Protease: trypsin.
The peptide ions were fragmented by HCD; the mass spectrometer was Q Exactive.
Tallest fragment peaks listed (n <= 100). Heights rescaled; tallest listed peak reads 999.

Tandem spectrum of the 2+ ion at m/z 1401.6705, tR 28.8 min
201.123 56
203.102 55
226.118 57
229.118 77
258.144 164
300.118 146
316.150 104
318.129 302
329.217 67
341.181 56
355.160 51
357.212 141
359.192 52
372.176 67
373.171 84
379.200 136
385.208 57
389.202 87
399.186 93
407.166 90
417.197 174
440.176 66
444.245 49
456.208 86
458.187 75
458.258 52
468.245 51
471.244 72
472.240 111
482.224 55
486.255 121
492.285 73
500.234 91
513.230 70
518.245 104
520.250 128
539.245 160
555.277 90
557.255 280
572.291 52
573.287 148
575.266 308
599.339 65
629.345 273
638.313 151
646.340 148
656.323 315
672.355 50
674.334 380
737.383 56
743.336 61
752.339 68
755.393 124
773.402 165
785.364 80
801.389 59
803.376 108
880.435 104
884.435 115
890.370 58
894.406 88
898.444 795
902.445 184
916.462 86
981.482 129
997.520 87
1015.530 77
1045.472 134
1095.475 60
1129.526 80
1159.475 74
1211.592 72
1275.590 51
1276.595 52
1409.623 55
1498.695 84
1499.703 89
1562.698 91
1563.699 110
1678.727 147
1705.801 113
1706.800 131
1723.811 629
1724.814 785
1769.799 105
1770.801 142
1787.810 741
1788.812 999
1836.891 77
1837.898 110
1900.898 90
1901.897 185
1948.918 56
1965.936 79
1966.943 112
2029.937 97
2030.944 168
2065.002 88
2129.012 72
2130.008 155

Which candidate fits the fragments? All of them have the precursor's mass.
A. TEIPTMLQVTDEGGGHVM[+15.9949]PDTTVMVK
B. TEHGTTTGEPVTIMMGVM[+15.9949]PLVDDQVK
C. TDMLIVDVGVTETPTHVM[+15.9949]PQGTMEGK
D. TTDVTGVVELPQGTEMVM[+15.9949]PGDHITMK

Selected: D, TTDVTGVVELPQGTEMVM[+15.9949]PGDHITMK. Tally of matched b and y ions: 1 for A, 0 for B, 1 for C and 22 for D.

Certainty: 95%
Peak labels: 379.200 y3 | 492.285 y4 | 629.345 y5 | 801.389 y7 | 898.444 y8 | 1045.472 y9 | 1275.590 y11 | 1562.698 y14 | 1787.810 y16 | 894.406 y16(2+) | 1900.898 y17 | 2029.937 y18 | 2129.012 y19 | 203.102 b2 | 318.129 b3 | 417.197 b4 | 518.245 b5 | 575.266 b6 | 674.334 b7 | 773.402 b8 | 902.445 b9 | 1015.530 b10 | 880.435 y8-18 | 981.482 y9-64 | 1211.592 y11-64 | 1498.695 y14-64 | 1723.811 y16-64 | 1769.799 y16-18 | 1836.891 y17-64 | 1965.936 y18-64 | 2065.002 y19-64 | 300.118 b3-18 | 399.186 b4-18 | 500.234 b5-18 | 557.255 b6-18 | 656.323 b7-18 | 755.393 b8-18 | 884.435 b9-18 | 997.520 b10-18 | 389.202 a4 | 646.340 a7 | 201.123 int(VT) | 226.118 int(PQ) | 229.118 int(VE) | 258.144 int(VTG) | 316.150 int(TDV) | 357.212 int(VTGV) | 373.171 int(DVTG) | 385.208 int(GVVE) | 407.166 int(PGDH) | 468.245 int(ELPQ) | 513.230 int(PQGTE) | 520.250 int(PGDHI) | 1276.595 y11 13C | 1499.703 y14-64 13C | 1563.699 y14 13C | 1724.814 y16-64 13C | 1770.801 y16-18 13C | 1788.812 y16 13C | 1837.898 y17-64 13C | 1901.897 y17 13C | 1966.943 y18-64 13C | 2030.944 y18 13C | 2130.008 y19 13C